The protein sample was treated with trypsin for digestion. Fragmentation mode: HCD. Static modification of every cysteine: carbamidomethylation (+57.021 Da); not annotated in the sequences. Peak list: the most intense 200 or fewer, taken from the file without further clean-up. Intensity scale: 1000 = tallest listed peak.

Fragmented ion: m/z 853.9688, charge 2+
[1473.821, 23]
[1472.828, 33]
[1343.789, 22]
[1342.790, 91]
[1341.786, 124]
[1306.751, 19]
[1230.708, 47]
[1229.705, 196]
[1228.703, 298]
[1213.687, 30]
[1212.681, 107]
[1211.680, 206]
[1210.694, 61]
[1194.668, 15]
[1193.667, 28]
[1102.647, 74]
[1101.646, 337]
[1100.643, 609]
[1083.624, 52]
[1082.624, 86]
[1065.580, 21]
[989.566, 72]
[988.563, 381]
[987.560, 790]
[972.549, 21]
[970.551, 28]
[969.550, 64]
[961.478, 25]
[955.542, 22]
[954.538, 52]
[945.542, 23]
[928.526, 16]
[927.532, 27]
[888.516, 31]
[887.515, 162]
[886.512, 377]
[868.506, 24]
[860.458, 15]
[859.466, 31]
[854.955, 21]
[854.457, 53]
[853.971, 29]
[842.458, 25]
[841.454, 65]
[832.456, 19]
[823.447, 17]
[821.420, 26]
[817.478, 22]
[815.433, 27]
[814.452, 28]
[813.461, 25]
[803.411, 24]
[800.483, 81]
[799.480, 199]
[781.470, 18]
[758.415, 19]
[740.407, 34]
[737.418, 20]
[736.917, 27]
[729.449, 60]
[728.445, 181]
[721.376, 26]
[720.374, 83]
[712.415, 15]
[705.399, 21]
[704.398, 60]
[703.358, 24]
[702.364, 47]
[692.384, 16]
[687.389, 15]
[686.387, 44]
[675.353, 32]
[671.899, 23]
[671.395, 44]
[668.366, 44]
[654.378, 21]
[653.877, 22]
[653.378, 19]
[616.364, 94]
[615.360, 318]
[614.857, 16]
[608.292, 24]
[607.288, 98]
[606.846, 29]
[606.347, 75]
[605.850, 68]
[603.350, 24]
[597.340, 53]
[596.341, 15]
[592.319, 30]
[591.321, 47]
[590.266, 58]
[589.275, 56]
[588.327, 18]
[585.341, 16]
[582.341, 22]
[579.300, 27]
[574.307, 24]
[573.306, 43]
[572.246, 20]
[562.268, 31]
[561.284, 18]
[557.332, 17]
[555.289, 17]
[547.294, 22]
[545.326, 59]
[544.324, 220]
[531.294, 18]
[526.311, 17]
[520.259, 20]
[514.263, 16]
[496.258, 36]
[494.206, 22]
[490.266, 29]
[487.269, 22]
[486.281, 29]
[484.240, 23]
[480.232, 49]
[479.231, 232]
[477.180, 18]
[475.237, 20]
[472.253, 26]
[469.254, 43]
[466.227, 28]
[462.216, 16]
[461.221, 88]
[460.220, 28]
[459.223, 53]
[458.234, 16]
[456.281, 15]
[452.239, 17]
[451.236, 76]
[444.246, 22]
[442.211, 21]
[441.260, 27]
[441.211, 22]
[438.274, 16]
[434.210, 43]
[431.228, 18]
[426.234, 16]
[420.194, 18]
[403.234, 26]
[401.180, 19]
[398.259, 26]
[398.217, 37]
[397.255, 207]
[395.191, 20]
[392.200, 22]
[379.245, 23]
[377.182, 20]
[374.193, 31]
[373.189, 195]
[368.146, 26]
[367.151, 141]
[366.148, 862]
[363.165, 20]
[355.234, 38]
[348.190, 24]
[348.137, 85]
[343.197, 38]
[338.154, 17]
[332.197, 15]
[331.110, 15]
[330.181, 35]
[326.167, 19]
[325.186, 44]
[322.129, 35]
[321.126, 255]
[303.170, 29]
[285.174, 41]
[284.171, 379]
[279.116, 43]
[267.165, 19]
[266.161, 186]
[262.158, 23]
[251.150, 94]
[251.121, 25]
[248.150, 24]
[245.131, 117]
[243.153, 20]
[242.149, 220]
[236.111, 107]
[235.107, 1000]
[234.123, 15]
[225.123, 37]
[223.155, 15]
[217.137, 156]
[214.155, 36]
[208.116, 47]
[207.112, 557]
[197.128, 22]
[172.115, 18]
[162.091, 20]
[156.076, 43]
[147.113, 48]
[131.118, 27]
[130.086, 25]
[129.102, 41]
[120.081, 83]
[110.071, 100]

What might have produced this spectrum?
1. SFMLQLTSAIAFLHK | 99%

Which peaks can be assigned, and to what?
{"110.071": "imm. H", "120.081": "imm. F", "129.102": "y1-H2O", "130.086": "y1-NH3", "147.113": "y1", "207.112": "a2", "208.116": "a2 isotope", "214.155": "int LQ-CO", "217.137": "int ML-CO", "223.155": "int LH-CO", "235.107": "b2", "236.111": "b2 isotope", "242.149": "int LQ", "243.153": "int LQ isotope", "245.131": "int ML", "251.121": "int FM-CO", "251.150": "int LH", "266.161": "y2-H2O", "267.165": "y2-H2O isotope", "279.116": "int FM", "284.171": "y2", "285.174": "y2 isotope", "325.186": "int QLT-H2O", "332.197": "int IAF", "338.154": "a3", "343.197": "int QLT", "348.137": "b3-H2O", "355.234": "int LQL", "366.148": "b3", "367.151": "b3 isotope", "373.189": "int MLQ", "374.193": "int MLQ isotope", "379.245": "y3-H2O", "392.200": "int FML", "397.255": "y3", "398.217": "int FLH", "398.259": "y3 isotope", "403.234": "int AIAF", "451.236": "a4", "452.239": "a4 isotope", "456.281": "int LQLT", "461.221": "b4-H2O", "469.254": "int AFLH", "479.231": "b4", "480.232": "b4 isotope", "520.259": "int FMLQ", "526.311": "y4-H2O", "544.324": "y4", "545.326": "y4 isotope", "589.275": "b5-H2O", "590.266": "b5-NH3", "605.850": "y11-H2O 2+", "606.347": "y11-NH3 2+", "606.846": "y11-NH3 2+ isotope", "607.288": "b5", "608.292": "b5 isotope", "614.857": "y11 2+", "615.360": "y5", "616.364": "y5 isotope", "671.395": "y12 2+", "671.899": "y12 2+ isotope", "692.384": "a6", "702.364": "b6-H2O", "720.374": "b6", "721.376": "b6 isotope", "728.445": "y6", "729.449": "y6 isotope", "736.917": "y13 2+", "737.418": "y13 2+ isotope", "799.480": "y7", "800.483": "y7 isotope", "803.411": "b7-H2O", "821.420": "b7", "853.971": "p 2+", "868.506": "y8-H2O", "886.512": "y8", "887.515": "y8 isotope", "888.516": "y8 2nd isotope", "961.478": "b9-H2O", "969.550": "y9-H2O", "970.551": "y9-H2O isotope", "987.560": "y9", "988.563": "y9 isotope", "989.566": "y9 2nd isotope", "1082.624": "y10-H2O", "1083.624": "y10-H2O isotope", "1100.643": "y10", "1101.646": "y10 isotope", "1102.647": "y10 2nd isotope", "1210.694": "y11-H2O", "1211.680": "y11-NH3", "1212.681": "y11-NH3 isotope", "1213.687": "y11-NH3 2nd isotope", "1228.703": "y11", "1229.705": "y11 isotope", "1230.708": "y11 2nd isotope", "1341.786": "y12", "1342.790": "y12 isotope", "1343.789": "y12 2nd isotope", "1472.828": "y13", "1473.821": "y13 isotope"}

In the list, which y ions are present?
y1, y2, y3, y4, y5, y6, y7, y8, y9, y10, y11, y12 and y13.

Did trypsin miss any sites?
There are none.